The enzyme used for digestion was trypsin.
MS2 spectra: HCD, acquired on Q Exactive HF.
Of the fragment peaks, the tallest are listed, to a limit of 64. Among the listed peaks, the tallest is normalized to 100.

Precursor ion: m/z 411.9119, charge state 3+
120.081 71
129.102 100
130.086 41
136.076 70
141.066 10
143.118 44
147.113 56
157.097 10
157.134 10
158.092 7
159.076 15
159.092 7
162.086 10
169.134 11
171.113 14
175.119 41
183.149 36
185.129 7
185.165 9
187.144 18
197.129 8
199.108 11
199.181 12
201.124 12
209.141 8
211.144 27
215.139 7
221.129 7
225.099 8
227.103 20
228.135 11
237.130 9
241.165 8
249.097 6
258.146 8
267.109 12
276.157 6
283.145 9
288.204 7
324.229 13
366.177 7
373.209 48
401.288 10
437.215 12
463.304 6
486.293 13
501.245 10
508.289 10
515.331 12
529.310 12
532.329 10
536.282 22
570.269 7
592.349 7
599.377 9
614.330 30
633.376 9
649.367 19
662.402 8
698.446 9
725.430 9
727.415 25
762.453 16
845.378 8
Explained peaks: 129.10 = a2, 130.09 = y1-NH3, 147.11 = y1, 157.10 = b2, 258.15 = y2-H2O, 276.16 = y2, 324.23 = internal-ILP, 366.18 = internal-EHV, 373.21 = y3, 437.22 = internal-GIEH, 463.30 = internal-HVIL, 486.29 = y4, 508.29 = a5, 536.28 = b5, 599.38 = y5, 698.45 = y6
Top hit: VGIEHVILPEK [0.99]
Molecular formula: C57H96N14O16; Monoisotopic mass: 1232.7129 Da; Intensity explained: 33%; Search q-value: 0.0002; Measured neutral mass: 1232.714 Da; Order taken from the database: V1-G2, I3-H5